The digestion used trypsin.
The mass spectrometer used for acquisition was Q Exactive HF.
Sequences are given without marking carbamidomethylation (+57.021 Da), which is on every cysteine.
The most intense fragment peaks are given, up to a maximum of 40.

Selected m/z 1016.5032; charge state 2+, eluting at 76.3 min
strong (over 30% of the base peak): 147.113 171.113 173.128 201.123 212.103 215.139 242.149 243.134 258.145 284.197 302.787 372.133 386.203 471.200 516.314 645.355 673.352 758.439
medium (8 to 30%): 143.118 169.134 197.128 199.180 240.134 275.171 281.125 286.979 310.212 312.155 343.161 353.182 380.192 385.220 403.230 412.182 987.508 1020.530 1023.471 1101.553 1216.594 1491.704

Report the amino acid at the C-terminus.
That is lysine (K).

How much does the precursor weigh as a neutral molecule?
Evaluating 2 × (m/z − 1.00728) gives 2030.992 Da.

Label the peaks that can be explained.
{"y1 +K": 147.113, "y2 +Q": 275.171, "y3 +Q": 403.230, "y4 +L": 516.314, "y5 +E": 645.355, "y6 +L": 758.439, "y8 +ND": 987.508, "y9 +N": 1101.553, "b2 +GI": 171.113, "b3 +I": 284.197, "y2-NH3": 258.145, "y3-H2O": 385.220, "y3-NH3": 386.203, "a2": 143.118, "int(NDL)": 343.161}

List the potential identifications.
GIIEEFQNNNDLELQQK 0.99